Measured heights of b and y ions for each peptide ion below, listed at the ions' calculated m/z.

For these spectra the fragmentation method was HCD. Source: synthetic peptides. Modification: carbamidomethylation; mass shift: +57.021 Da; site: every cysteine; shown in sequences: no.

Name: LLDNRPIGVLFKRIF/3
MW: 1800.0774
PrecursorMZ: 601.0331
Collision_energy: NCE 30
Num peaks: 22
166.086 210 y_1
227.175 130 b_2
279.170 20 y_2
282.187 20 y_4^2+
342.202 20 b_3
355.721 90 y_5^2+
412.263 140 y_6^2+
435.271 40 y_3
440.256 40 b_8^2+
461.797 30 y_7^2+
489.790 70 b_9^2+
490.308 40 y_8^2+
546.332 40 b_10^2+
612.346 30 b_5
710.435 300 y_5
730.448 290 y_12^2+
787.962 999 y_13^2+
823.519 170 y_6
844.504 519 y_14^2+
879.505 150 b_8
978.573 150 b_9
1091.657 30 b_10

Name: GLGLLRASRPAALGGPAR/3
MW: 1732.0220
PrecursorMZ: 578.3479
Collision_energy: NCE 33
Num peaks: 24
171.113 202 b_2
175.119 685 y_1
228.134 225 b_3
285.672 34 y_6^2+
341.218 90 b_4
400.230 67 y_4
405.235 123 y_9^2+
457.252 427 y_5
462.791 943 b_9^2+
483.286 56 y_10^2+
526.802 101 y_11^2+
562.320 404 y_12^2+
570.336 292 y_6
610.404 45 b_6
638.896 79 b_13^2+
640.371 45 y_13^2+
641.373 281 y_7
667.407 146 b_14^2+
695.917 999 b_15^2+
712.410 112 y_8
744.444 34 b_16^2+
768.473 45 b_8
779.962 696 b_17^2+
809.463 786 y_9

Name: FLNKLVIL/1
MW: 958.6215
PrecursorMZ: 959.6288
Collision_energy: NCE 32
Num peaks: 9
245.186 20 y_2
261.160 280 b_2
375.203 290 b_3
503.298 470 b_4
585.433 50 y_5
616.382 999 b_5
699.476 40 y_6
715.450 909 b_6
828.534 400 b_7

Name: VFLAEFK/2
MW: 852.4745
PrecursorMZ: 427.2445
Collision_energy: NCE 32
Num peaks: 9
147.113 280 y_1
247.144 370 b_2
294.181 999 y_2
304.176 20 y_5^2+
360.228 20 b_3
423.224 290 y_3
494.261 549 y_4
607.345 769 y_5
754.413 310 y_6

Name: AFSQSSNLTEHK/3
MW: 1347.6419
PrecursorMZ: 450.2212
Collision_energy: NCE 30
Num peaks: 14
147.113 689 y_1
207.111 90 y_3^2+
219.113 360 b_2
284.172 420 y_2
371.198 120 y_6^2+
458.230 60 y_8^2+
514.262 579 y_4
522.259 90 y_9^2+
565.775 549 y_10^2+
627.346 200 y_5
639.310 100 y_11^2+
741.389 210 y_6
828.421 350 y_7
915.453 999 y_8

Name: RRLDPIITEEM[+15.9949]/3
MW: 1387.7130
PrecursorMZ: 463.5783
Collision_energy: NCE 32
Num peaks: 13
166.053 450 y_1
271.164 999 b_4^2+
295.096 30 y_2
313.210 20 b_2
319.690 30 b_5^2+
376.232 220 b_6^2+
432.774 250 b_7^2+
483.298 160 b_8^2+
541.320 330 b_4
547.819 480 b_9^2+
612.341 300 b_10^2+
751.457 40 b_6
864.541 10 b_7

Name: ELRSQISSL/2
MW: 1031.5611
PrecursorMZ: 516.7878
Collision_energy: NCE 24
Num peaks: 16
132.102 340 y_1
219.134 929 y_2
243.134 30 b_2
306.166 340 y_3
307.666 30 b_5^2+
364.208 70 b_6^2+
399.235 90 b_3
407.725 140 b_7^2+
419.250 60 y_4
451.241 110 b_8^2+
486.267 10 b_4
614.326 290 b_5
727.410 999 b_6
790.442 60 y_7
814.442 989 b_7
901.474 480 b_8

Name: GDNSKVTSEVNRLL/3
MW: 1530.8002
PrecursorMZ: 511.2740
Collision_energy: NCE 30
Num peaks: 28
132.102 100 y_1
173.056 170 b_2
245.186 20 y_2
287.099 20 b_3
307.703 90 y_5^2+
351.674 30 b_7^2+
374.131 50 b_4
401.287 80 y_3
415.740 10 y_7^2+
459.712 20 b_9^2+
466.264 10 y_8^2+
502.226 50 b_5
515.330 999 y_4
566.267 20 b_11^2+
579.846 80 y_10^2+
601.294 120 b_6
614.398 729 y_5
623.362 110 y_11^2+
644.318 100 b_12^2+
680.383 240 y_12^2+
700.860 40 b_13^2+
702.342 90 b_7
743.441 230 y_6
789.374 70 b_8
830.473 210 y_7
918.416 170 b_9
931.521 130 y_8
1030.589 80 y_9